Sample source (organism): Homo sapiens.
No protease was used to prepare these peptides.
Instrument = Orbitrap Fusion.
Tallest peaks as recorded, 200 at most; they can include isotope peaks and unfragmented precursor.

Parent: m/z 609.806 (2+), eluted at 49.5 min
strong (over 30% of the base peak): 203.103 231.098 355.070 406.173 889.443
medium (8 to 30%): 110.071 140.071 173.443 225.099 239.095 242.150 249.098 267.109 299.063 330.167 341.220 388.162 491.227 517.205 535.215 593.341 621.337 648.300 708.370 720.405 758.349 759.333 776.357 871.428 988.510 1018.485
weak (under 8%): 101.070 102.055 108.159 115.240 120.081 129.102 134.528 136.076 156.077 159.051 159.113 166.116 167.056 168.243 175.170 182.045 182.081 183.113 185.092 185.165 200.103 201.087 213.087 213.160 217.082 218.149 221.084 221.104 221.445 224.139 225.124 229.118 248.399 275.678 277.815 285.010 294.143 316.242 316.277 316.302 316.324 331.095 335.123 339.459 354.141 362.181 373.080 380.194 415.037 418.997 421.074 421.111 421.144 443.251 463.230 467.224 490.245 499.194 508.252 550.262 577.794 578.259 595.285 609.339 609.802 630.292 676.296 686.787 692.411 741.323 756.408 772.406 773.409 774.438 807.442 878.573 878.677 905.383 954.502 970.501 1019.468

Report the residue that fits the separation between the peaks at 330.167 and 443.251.
Delta = 113.084; match: leucine or isoleucine (L/I) (residue mass 113.084).

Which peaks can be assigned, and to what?
182.081	y1
406.173	y3
535.215	y4
648.300	y5
776.357	y6
889.443	y7
988.510	y8
231.098	b2
330.167	b3
443.251	b4
388.162	y3-H2O
517.205	y4-H2O
630.292	y5-H2O
758.349	y6-H2O
759.333	y6-NH3
871.428	y7-H2O
970.501	y8-H2O
213.087	b2-H2O
203.103	a2
609.802	parent++
185.165	int(VL-CO)
213.160	int(VL)
225.099	int(HS)
229.118	int(EV)
242.150	int(LQ)
249.098	int(EH-H2O)
267.109	int(EH)
341.220	int(VLQ)
354.141	int(EHS)
362.181	int(IEH-H2O)
380.194	int(IEH)
467.224	int(IEHS)
508.252	int(QIEH)
101.070	imm Q
102.055	imm E
110.071	imm H
136.076	imm Y

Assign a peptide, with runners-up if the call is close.
TEVLQIEHSY
Confidence: 99%

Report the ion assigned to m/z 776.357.
That peak, m/z 776.357, is y6: the last 6 residues (QIEHSY), charge 1+.